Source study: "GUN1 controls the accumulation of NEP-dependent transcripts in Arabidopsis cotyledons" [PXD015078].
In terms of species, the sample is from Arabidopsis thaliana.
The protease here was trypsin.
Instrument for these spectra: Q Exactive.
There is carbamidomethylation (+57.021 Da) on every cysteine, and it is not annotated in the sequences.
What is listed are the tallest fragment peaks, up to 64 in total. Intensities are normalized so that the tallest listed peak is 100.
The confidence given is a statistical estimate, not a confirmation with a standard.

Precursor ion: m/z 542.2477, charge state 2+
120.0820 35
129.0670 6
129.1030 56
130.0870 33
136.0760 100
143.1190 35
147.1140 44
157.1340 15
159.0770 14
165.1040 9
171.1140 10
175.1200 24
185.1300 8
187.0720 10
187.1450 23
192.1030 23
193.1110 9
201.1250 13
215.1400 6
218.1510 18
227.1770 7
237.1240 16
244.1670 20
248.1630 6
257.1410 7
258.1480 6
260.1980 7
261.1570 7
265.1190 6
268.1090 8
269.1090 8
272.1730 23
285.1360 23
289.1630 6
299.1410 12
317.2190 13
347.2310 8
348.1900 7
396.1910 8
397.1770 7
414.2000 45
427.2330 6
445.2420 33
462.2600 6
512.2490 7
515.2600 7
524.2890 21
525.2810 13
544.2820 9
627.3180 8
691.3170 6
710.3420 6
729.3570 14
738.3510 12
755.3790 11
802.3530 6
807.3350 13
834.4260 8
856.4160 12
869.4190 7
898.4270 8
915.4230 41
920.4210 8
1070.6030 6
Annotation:
y1 +K	147.1140
y2 +A	218.1510
y4 +YY	544.2820
y5 +M(ox)	691.3170
y7 +TQ	920.4210
b2 +YT	265.1190
y1-H2O	129.1030
y1-NH3	130.0870
y2-NH3	201.1250
y5-CH4SO	627.3180
y6-CH4SO	755.3790
y6-NH3	802.3530
a2	237.1240
Y immonium	136.0760
Plausible peptides: {"YTQM(ox)YYAK": "almost certain, 99%"}
Mods: oxidation on M4
Molecular formula: C50H70N10O15S
Monoisotopic mass: 1082.4743 Da
Intensity explained: 33%
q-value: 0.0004
Observed mass: 1082.481 Da
Stretches of unproven order: none